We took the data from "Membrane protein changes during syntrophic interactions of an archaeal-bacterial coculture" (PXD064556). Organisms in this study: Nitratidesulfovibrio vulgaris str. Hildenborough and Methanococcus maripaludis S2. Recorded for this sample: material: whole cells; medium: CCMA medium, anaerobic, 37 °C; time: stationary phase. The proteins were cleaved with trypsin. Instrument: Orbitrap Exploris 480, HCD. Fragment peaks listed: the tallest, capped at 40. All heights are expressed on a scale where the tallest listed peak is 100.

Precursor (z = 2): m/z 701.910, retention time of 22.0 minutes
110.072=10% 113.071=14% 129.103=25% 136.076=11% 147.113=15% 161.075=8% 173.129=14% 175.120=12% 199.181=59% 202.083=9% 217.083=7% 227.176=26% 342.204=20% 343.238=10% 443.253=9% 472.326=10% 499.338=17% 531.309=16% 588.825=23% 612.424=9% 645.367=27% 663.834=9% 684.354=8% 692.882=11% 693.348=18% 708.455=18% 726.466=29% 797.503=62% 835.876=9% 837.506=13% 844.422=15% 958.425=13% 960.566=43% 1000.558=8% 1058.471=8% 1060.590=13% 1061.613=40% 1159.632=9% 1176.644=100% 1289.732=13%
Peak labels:
- 1176.64: y10
- 797.50: y7
- 199.18: a2
- 960.57: y8
- 1061.61: y9
- 726.47: y6
- 645.37: y11²⁺
- 227.18: b2
- 129.10: y1-H2O
- 588.83: y10²⁺
- 342.20: b3
- 499.34: y4
- 531.31: y9²⁺
- 147.11: y1
- 1289.73: y11
- 1060.59: b9
- 136.08: imm(Y)
- 343.24: y3
- 443.25: b4
- 612.42: y5
- 217.08: int(DT)
Matches: {"ILDTYANIRPVK": 0.99}
Calculated mass: 1401.7980 Da; Matched intensity: 73%; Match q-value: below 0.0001; Protein's organism: Methanococcus maripaludis; Residues whose order the peaks leave open: P10-V11